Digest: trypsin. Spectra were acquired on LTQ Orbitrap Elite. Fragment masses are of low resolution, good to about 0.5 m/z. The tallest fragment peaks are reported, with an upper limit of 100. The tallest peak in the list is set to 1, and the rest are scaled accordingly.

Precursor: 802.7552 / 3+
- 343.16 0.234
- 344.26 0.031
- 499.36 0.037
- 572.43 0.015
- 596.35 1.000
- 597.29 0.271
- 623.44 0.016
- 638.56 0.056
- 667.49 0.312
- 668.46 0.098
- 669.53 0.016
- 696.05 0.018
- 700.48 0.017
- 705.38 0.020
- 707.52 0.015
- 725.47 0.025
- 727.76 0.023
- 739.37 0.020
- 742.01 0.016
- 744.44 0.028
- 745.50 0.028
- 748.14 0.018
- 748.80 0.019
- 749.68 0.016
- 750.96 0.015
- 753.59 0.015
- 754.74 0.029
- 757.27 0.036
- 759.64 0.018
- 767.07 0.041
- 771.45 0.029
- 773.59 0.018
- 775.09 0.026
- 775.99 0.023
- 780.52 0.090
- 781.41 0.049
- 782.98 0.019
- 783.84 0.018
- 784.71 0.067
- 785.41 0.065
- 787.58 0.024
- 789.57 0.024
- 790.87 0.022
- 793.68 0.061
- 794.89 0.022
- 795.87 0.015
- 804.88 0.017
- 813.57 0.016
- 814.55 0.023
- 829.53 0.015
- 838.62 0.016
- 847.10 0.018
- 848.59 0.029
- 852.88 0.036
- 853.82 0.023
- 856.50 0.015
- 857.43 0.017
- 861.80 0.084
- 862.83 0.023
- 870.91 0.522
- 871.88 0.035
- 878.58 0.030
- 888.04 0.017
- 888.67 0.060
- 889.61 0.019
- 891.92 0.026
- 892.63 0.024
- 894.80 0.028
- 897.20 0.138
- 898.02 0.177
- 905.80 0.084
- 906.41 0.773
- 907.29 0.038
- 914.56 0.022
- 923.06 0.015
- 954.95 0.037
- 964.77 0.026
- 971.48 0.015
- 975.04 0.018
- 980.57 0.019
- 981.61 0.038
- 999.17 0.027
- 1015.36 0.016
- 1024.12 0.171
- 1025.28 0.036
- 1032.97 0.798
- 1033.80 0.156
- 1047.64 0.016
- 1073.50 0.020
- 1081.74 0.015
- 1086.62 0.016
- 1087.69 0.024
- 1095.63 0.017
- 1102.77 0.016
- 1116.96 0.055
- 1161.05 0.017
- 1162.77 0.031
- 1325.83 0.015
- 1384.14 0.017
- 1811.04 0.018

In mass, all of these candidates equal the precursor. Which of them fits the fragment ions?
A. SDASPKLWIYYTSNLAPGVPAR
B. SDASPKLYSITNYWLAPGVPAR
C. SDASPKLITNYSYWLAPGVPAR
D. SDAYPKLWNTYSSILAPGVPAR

A
Match counts for b and y ions: 18 for A, 15 for B, 14 for C and 16 for D.

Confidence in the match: secure, 99%
What each peak is: 499.36 -> y5, 596.35 -> y6, 667.49 -> y7, 780.52 -> y8, 981.61 -> y10, 870.91 -> b15 2+, 906.41 -> b16 2+, 1032.97 -> b19 2+, 897.20 -> b16-H2O 2+, 343.16 -> y3 or b4-H2O, 861.80 -> b15-H2O 2+ or b15-NH3 2+, 597.29 -> y6 isotope, 668.46 -> y7 isotope, 781.41 -> y8 isotope